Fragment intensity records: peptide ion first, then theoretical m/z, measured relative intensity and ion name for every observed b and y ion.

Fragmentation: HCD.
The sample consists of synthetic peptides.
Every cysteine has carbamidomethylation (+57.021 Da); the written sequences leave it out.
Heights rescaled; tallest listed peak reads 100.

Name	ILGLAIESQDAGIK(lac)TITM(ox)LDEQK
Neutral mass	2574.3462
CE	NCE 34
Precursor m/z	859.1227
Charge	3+
m/e	Abundance	assignment
147.113	100	y1
227.175	54	b2
275.171	23	y2
284.197	63	b3
519.241	28	y4
632.325	37	y5
741.414	27	b14++
779.360	36	y6
880.408	58	y7
993.492	36	y8
1094.540	55	y9
END

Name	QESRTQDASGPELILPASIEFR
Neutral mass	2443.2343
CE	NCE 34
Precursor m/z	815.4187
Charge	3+
m/e	Abundance	assignment
175.119	95	y1
226.119	73	y3++
251.124	24	b4++
258.108	36	b2
322.187	16	y2
730.348	22	b6
845.375	24	b7
916.412	100	b8
1045.604	23	y9
END

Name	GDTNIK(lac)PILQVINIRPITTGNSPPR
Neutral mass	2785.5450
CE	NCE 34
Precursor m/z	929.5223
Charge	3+
m/e	Abundance	assignment
173.056	1	b2
175.119	2	y1
272.172	1	y2
274.103	2	b3
369.224	3	y3
388.146	4	b4
456.245	1	b8++
456.257	1	y4
501.230	7	b5
598.331	1	y11++
627.321	1	y6
654.873	1	y12++
701.346	4	b6
711.894	2	y13++
728.369	1	y7
768.436	2	y14++
817.970	2	y15++
829.416	1	y8
882.000	5	y16++
938.542	7	y17++
995.084	3	y18++
1039.553	5	y10
1043.610	100	y19++
1143.668	37	y20++
1200.210	5	y21++
1257.232	1	y22++
END

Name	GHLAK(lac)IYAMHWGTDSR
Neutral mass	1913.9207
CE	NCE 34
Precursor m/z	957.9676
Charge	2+
m/e	Abundance	assignment
175.119	31	y1
195.088	100	b2
262.151	58	y2
308.172	77	b3
379.209	42	b4
535.247	12	y5
579.325	44	b5
692.409	12	b6
721.326	14	y6
855.472	6	b7
858.385	19	y7
926.509	10	b8
989.426	23	y8
1057.550	8	b9
1060.463	34	y9
1223.526	69	y10
1336.610	34	y11
1536.726	27	y12
1538.757	10	b13
1607.763	23	y13
1720.848	8	y14
END

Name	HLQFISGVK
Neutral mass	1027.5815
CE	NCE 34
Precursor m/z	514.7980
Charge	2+
m/e	Abundance	assignment
147.113	19	y1
246.181	17	y2
251.150	1	b2
379.209	9	b3
503.319	37	y5
526.277	2	b4
650.387	100	y6
783.415	2	b7
END